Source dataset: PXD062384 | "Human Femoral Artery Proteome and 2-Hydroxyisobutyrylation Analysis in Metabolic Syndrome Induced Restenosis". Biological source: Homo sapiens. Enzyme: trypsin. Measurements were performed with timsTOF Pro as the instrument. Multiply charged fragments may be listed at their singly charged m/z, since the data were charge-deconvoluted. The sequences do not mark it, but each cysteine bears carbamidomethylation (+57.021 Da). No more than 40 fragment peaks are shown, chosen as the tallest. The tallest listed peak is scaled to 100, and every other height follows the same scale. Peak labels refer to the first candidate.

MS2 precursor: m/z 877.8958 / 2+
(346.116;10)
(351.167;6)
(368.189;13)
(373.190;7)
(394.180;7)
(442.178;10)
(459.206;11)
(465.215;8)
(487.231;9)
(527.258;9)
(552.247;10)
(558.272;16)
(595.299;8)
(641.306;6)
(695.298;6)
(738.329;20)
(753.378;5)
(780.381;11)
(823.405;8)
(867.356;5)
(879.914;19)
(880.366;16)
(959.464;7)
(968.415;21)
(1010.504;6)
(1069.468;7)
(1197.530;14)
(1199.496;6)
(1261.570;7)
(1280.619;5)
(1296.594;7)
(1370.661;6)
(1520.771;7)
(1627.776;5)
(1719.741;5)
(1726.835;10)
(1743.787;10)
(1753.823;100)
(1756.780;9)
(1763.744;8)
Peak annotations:
- y3, 394.18
- y4, 465.22
- y5, 552.25
- y6, 738.33
- y7, 867.36
- y8, 968.42
- y9, 1069.47
- y10, 1197.53
- y11, 1296.59
- b3, 346.12
- b4, 459.21
- b5, 558.27
- b4-NH3, 442.18
- int CLV, 373.19
First choice: ANCLVQTTEWSACSK (99%)
Elemental formula: C72H115N21O26S2 | Calculated mass: 1753.7764 Da | Bonds covered: 10 of 14 | From protein: CCN family member 2 (CCN2, P29279) | Precursor neutral mass: 1753.777 Da